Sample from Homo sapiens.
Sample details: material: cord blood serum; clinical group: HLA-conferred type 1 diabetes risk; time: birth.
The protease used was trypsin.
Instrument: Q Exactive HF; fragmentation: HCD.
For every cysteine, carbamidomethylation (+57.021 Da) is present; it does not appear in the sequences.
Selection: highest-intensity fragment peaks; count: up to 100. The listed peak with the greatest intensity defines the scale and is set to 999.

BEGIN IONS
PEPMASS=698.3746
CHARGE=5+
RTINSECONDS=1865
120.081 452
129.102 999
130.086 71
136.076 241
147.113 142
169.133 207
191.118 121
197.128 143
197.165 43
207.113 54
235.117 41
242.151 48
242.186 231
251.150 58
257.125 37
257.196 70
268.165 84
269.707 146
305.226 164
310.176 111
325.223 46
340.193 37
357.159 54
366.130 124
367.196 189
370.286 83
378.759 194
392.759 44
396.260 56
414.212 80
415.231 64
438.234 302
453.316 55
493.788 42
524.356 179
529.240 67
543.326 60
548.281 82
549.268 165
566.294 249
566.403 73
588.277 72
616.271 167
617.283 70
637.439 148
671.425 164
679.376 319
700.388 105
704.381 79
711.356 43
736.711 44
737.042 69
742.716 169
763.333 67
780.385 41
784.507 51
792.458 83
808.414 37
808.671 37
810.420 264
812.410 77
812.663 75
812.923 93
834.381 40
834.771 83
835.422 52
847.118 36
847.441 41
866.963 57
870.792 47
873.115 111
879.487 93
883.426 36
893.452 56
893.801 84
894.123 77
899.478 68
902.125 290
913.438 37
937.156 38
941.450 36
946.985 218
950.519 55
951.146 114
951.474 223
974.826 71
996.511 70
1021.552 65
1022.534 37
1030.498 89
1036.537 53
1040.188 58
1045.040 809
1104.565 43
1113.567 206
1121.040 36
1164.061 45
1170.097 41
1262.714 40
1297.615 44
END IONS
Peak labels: 147.113 = y1 +K; 310.176 = y2 +Y; 367.196 = y3 +G; 438.234 = y4 +A; 566.294 = y5 +Q; 679.376 = y6 +L; 340.193 = y6²⁺; 792.458 = y7 +L; 879.487 = y8 +S; 950.519 = y9 +A; 1021.552 = y10 +A; 704.381 = y13²⁺ +RET; 810.420 = y15²⁺ +PD; 866.963 = y16²⁺ +L; 946.985 = y17²⁺ +C; 996.511 = y18²⁺ +V; 1045.040 = y19²⁺ +P; 1113.567 = y20²⁺ +H; 742.716 = y20³⁺; 1170.097 = y21²⁺ +I; 834.771 = y22³⁺ +Y; 873.115 = y23³⁺ +D; 902.125 = y24³⁺ +S; 951.146 = y25³⁺ +F; 974.826 = y26³⁺ +A; 1040.188 = y28³⁺ +PV; 242.186 = b2 +LK; 370.286 = b3 +K; 566.403 = b5 +PV; 637.439 = b6 +A; 784.507 = b7 +F; 392.759 = b7²⁺; 493.788 = b9²⁺ +SD; 1262.714 = b11 +YI; 700.388 = b12²⁺ +H; 899.478 = b24³⁺; 937.156 = b25³⁺ +L; 129.102 = y1-H2O; 130.086 = y1-NH3; 549.268 = y5-NH3; 1036.537 = y19-NH3²⁺; 1104.565 = y20-H2O²⁺; 169.133 = internal PV-CO; 197.128 = internal PV; 235.117 = internal HP; 242.151 = internal LQ; 251.150 = internal IH; 257.125 = internal QAG; 257.196 = internal KK; 268.165 = internal PVA; 325.223 = internal KPV; 357.159 = internal PVC; 366.130 = internal SDY; 396.260 = internal KPVA; 414.212 = internal YIH; 415.231 = internal PVAF; 453.316 = internal KKPV; 529.240 = internal DYIH; 120.081 = F immonium; 136.076 = Y immonium; 951.474 = y25³⁺+i
Assignment: LKKPVAFSDYIHPVCLPDRETAASLLQAGYK
Conf.: confident, 99%
Elemental formula: C159H251N41O45S; Monoisotopic mass: 3486.8333 Da; Matched intensity: 75%; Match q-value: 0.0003; Protein's organism: Homo sapiens; Measured neutral mass: 3486.837 Da; Residues the ladder does not order: L1-K2, P4-V5, P17-D18, R19-T21